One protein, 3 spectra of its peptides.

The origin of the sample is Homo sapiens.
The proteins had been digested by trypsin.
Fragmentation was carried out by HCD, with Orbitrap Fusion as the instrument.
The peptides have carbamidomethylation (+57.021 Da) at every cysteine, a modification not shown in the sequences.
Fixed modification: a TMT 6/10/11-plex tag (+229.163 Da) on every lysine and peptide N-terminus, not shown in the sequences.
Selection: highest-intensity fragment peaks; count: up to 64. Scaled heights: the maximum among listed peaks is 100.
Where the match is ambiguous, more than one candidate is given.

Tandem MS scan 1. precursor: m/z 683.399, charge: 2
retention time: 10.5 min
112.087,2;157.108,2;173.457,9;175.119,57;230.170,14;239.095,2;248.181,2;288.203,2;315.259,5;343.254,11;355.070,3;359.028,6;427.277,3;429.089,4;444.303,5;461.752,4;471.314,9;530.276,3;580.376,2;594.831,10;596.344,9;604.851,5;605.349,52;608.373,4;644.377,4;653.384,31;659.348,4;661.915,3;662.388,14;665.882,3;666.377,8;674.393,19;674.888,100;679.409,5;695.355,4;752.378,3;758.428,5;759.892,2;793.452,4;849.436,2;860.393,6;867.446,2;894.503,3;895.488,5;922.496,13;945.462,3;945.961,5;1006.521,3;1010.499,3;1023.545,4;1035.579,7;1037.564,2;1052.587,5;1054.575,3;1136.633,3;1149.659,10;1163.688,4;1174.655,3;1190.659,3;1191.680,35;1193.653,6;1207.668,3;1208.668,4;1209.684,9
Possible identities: {"LQHANELRR": "99%"}
Annotation:
immonium R-NH3: 112.087
y1-H2O: 157.108
y1: 175.119
cleaved tag: 230.170
a1: 315.259
b1: 343.254
y3-NH3: 427.277
y3: 444.303
b6^2: 461.752
b2: 471.314
a3: 580.376
b8^2: 596.344
b3: 608.373
b4-NH3: 662.388
parent-H2O^2: 674.393
parent-NH3^2: 674.888
b4: 679.409
y6: 758.428
b5: 793.452
a6: 894.503
y7: 895.488
b6: 922.496
y8-NH3: 1006.521
y8: 1023.545
b7: 1035.579
a8: 1163.688
b8-NH3: 1174.655
b8: 1191.680

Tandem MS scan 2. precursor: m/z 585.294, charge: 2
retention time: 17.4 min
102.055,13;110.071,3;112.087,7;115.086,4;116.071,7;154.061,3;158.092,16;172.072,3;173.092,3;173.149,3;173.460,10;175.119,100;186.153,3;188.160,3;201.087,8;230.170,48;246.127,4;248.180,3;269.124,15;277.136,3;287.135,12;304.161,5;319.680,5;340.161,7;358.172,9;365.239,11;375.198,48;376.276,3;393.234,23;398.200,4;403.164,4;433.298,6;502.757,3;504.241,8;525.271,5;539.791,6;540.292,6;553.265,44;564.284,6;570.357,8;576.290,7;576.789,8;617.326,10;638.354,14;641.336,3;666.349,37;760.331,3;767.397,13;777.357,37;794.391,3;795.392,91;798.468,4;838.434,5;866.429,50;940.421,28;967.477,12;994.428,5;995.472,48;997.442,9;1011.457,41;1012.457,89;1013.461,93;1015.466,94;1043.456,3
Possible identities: {"YCIEAER": "99%"}
Annotation:
immonium E: 102.055
immonium R-NH3: 112.087
y1-NH3: 158.092
internal-EA-CO: 173.092
y1: 175.119
internal-EA: 201.087
cleaved tag: 230.170
y2-NH3: 287.135
y2: 304.161
y3-NH3: 358.172
a1: 365.239
y3: 375.198
b1: 393.234
internal-CIE: 403.164
y4: 504.241
a2: 525.271
b2: 553.265
parent-H2O^2: 576.290
parent-H2O^2 iso1: 576.789
y5: 617.326
a3: 638.354
b3: 666.349
y6-NH3: 760.331
a4: 767.397
y6: 777.357
b4: 795.392
a5: 838.434
b5: 866.429
a6: 967.477
b6: 995.472

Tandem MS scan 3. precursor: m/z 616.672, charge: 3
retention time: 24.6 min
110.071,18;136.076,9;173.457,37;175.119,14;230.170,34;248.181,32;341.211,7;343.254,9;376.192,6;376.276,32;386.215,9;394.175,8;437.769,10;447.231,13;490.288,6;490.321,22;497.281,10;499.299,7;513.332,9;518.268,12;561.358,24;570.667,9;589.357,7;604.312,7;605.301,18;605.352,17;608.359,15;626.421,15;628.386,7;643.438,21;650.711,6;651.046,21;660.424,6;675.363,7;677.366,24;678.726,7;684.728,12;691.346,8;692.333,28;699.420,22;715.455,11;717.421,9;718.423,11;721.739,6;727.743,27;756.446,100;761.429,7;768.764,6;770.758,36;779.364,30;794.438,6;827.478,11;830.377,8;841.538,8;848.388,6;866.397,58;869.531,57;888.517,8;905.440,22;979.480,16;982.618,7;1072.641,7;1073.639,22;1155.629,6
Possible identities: {"PLSTAGILSSSSAASNR": "99%"}
Annotation:
y1: 175.119
cleaved tag: 230.170
y3: 376.192
y4: 447.231
y5: 518.268
y6: 605.301
b4: 628.386
y7: 692.333
b5: 699.420
b6: 756.446
y8: 779.364
a7: 841.538
y9-H2O: 848.388
y9: 866.397
b7: 869.531
y10: 979.480
b8: 982.618

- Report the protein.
  Cilia- and flagella-associated protein 45 (CFAP45, Q9UL16).

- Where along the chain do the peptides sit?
  PLSTAGILSSSSAASNR (2-18), LQHANELRR (472-480), YCIEAER (534-540).

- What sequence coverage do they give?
  covered=33; length=551 residues; coverage=6%